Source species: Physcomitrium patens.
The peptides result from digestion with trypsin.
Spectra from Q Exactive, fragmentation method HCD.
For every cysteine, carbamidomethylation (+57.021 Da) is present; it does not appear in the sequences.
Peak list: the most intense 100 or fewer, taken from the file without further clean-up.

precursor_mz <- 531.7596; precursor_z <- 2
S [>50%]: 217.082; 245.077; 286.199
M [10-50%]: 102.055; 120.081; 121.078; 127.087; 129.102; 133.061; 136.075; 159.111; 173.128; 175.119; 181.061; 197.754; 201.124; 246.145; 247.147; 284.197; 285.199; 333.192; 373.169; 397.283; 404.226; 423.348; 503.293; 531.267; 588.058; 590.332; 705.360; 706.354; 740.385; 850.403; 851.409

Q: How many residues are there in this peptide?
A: It contains 9 residues.

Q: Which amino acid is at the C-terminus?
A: The residue is lysine (K).

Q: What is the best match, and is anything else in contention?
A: DEIDSVAWK
Match confidence: confident

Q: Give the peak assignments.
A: 333.192: y2+ +WK, 404.226: y3+ +A, 503.293: y4+ +V, 590.332: y5+ +S, 705.360: y6+ +D, 245.077: b2+ +DE, 129.102: y1-H2O+, 217.082: a2+, 373.169: DSVA internal, 102.055: Imm-E